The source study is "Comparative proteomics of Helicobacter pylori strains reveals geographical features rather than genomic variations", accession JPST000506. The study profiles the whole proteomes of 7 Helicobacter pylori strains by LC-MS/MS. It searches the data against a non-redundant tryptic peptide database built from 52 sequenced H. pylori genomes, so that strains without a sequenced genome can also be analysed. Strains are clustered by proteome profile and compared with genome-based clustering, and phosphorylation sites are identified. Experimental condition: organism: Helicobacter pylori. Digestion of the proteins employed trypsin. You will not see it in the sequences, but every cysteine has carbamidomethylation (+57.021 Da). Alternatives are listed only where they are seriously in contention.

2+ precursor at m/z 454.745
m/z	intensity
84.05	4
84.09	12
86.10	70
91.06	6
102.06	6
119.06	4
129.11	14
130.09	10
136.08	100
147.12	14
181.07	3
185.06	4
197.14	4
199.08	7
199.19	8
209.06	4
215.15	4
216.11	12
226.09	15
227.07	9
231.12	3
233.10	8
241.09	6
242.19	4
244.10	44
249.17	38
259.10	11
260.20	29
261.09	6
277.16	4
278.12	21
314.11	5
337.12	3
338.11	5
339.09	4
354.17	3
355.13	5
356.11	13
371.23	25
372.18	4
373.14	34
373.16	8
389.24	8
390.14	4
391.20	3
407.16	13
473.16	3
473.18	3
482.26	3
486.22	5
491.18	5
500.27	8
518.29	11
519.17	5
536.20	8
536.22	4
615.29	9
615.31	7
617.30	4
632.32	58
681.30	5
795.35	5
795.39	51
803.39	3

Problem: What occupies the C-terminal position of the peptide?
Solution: It is lysine (K).

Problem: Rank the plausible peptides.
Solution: {"LYNEELK": "fairly confident, 90%", "QDYEIIK": "doubtful, 5%"}
The fragments do not clearly separate these candidates.

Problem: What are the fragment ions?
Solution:
147.12: y1
242.19: y2-H2O
249.17: a2
260.20: y2
277.16: b2
354.17: EEL-H2O internal
355.13: NEE-H2O internal
371.23: y3-H2O
372.18: EEL internal
373.14: NEE internal
389.24: y3
391.20: b3
407.16: YNE internal
486.22: NEEL internal
500.27: y4-H2O
518.29: y4
536.20: YNEE internal
615.29: y5-NH3
632.32: y5
795.39: y6

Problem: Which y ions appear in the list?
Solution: y1, y2, y3, y4, y5 and y6.

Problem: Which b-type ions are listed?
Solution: b2 and b3.

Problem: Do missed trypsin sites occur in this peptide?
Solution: There are none.

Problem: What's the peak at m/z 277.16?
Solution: m/z 277.16 represents b2, namely the first 2 residues (LY), charge 1+.